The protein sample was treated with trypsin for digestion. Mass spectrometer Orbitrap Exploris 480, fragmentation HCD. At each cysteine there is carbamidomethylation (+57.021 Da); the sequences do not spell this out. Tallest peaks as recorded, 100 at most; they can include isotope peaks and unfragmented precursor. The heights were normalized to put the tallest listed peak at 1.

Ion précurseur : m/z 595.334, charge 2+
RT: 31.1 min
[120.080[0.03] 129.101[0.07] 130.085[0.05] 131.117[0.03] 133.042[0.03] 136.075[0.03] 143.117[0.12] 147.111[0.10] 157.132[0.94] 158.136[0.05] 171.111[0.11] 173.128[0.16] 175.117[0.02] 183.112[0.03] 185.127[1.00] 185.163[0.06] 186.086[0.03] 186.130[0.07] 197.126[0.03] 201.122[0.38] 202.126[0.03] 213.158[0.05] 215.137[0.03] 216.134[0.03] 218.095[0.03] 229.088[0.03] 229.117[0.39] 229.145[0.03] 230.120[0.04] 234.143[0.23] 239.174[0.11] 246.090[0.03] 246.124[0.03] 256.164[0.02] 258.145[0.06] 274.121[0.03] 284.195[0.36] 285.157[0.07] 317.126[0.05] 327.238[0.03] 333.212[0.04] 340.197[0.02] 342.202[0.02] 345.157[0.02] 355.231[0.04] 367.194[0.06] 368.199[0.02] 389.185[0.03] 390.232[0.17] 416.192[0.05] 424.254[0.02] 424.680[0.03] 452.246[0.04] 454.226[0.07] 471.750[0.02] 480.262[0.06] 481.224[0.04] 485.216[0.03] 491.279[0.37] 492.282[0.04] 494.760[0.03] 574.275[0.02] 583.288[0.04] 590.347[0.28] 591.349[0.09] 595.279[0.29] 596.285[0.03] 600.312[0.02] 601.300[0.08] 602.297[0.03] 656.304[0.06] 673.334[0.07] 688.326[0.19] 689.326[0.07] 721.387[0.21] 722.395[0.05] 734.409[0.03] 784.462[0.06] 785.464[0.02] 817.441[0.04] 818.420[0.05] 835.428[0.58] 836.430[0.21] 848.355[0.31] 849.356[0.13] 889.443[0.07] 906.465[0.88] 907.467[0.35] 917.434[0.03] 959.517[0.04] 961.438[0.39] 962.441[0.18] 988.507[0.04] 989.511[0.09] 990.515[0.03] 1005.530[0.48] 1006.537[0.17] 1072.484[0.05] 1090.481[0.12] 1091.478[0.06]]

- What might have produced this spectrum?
  ALVANMVTGVSK
Match confidence: confident, 99%
Also possible: n/a

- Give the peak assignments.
  - 147.111: y1
- 234.143: y2
- 333.212: y3
- 390.232: y4
- 491.279: y5
- 590.347: y6
- 721.387: y7
- 835.428: y8
- 906.465: y9
- 1005.530: y10
- 185.127: b2
- 284.195: b3
- 355.231: b4
- 600.312: b6
- 129.101: y1-H2O
- 130.085: y1-NH3
- 216.134: y2-H2O
- 889.443: y9-NH3
- 988.507: y10-NH3
- 494.760: y10-NH3²⁺
- 452.246: b5-NH3
- 583.288: b6-NH3
- 157.132: a2
- 327.238: a4
- 143.117: internal VA-CO
- 171.111: internal VA
- 173.128: internal VT-CO
- 183.112: internal VT-H2O
- 185.163: internal LV-CO
- 186.086: internal AN
- 201.122: internal VT
- 213.158: internal LV
- 218.095: internal NM-CO
- 246.090: internal NM
- 258.145: internal VTG
- 317.126: internal ANM
- 345.157: internal NMV
- 389.185: internal MVTG
- 416.192: internal VANM
- 158.136: a2 M+1
- 186.130: b2 M+1
- 202.126: internal VT M+1
- 492.282: y5 M+1
- 591.349: y6 M+1
- 722.395: y7 M+1
- 836.430: y8 M+1
- 907.467: y9 M+1
- 1006.537: y10 M+1

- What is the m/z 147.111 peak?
  m/z 147.111 is labelled y1, which refers to the last residue (K), charge 1+.

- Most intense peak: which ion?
  The ion b2 gives the peak at m/z 185.127; it corresponds to the first 2 residues (AL), charge 1+.